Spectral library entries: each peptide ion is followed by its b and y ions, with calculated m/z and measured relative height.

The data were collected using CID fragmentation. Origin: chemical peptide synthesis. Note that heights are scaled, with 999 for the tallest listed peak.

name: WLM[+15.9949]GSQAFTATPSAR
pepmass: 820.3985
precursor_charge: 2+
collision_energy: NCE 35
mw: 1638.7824
mz: [300.171, 333.188, 430.241, 447.206, 504.228, 531.289, 591.260, 602.326, 670.817, 703.373, 719.318, 727.359, 790.355, 850.442, 921.479, 937.424, 1038.471, 1049.537, 1109.508, 1136.569, 1193.591, 1210.556, 1307.609, 1340.626, 1394.641, 1465.678]
intensity: [40, 20, 999, 70, 30, 649, 90, 360, 440, 619, 150, 150, 220, 539, 450, 190, 110, 270, 270, 110, 539, 390, 10, 170, 10, 40]
label: ["b2", "y3", "y4", "b3", "b4", "y5", "b5", "y6", "y13^2+", "y7", "b6", "y14^2+", "b7", "y8", "y9", "b8", "b9", "y10", "b10", "y11", "y12", "b11", "b12", "y13", "b13", "b14"]

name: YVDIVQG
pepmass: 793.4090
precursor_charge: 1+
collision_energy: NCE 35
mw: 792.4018
mz: [263.139, 303.166, 378.166, 416.250, 491.250, 531.277, 590.318, 718.377]
intensity: [40, 80, 170, 20, 490, 30, 999, 669]
label: ["b2", "y3", "b3", "y4", "b4", "y5", "b5", "b6"]

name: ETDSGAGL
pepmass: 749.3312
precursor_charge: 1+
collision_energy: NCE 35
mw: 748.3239
mz: [317.182, 346.124, 404.214, 433.157, 490.178, 519.241, 561.215, 618.237]
intensity: [68, 14, 164, 110, 110, 192, 999, 493]
label: ["y4", "b3", "y5", "b4", "b5", "y6", "b6", "b7"]

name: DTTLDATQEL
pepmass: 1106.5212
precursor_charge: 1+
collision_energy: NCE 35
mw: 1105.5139
mz: [389.203, 431.214, 490.251, 546.241, 561.288, 617.278, 676.315, 718.325, 789.399, 846.384, 890.447, 975.427]
intensity: [30, 10, 50, 10, 20, 110, 70, 150, 50, 320, 40, 999]
label: ["y3", "b4", "y4", "b5", "y5", "b6", "y6", "b7", "y7", "b8", "y8", "b9"]

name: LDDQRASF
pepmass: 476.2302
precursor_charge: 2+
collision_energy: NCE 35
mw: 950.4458
mz: [166.086, 229.118, 253.118, 324.155, 344.145, 350.175, 362.175, 393.691, 419.688, 480.257, 608.315, 628.305, 699.342, 723.342, 786.374, 838.369]
intensity: [350, 450, 270, 40, 130, 40, 90, 280, 40, 10, 200, 130, 340, 999, 539, 250]
label: ["y1", "b2", "y2", "y3", "b3", "b6^2+", "y6^2+", "b7^2+", "y7^2+", "y4", "y5", "b5", "b6", "y6", "b7", "y7"]

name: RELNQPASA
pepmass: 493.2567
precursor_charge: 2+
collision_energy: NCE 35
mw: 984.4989
mz: [177.087, 321.172, 345.177, 369.698, 399.235, 405.217, 448.733, 473.235, 513.278, 587.278, 641.337, 809.426]
intensity: [130, 20, 519, 80, 30, 250, 999, 40, 60, 20, 719, 350]
label: ["y2", "b5^2+", "y4", "b6^2+", "b3", "b7^2+", "b8^2+", "y5", "b4", "y6", "b5", "b7"]

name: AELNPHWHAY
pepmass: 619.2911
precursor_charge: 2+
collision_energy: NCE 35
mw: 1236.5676
mz: [182.081, 201.087, 253.118, 314.171, 357.161, 390.177, 405.688, 428.214, 462.709, 493.236, 519.251, 525.267, 528.754, 576.257, 583.773, 662.326, 713.315, 810.368, 848.405, 924.411, 985.464, 1037.495, 1056.501]
intensity: [30, 140, 100, 80, 110, 90, 150, 130, 110, 330, 739, 20, 639, 270, 80, 160, 130, 999, 80, 200, 140, 120, 20]
label: ["y1", "b2", "y2", "b3", "y5^2+", "y3", "y6^2+", "b4", "y7^2+", "b8^2+", "y8^2+", "b5", "b9^2+", "y4", "y9^2+", "b6", "y5", "y6", "b7", "y7", "b8", "y8", "b9"]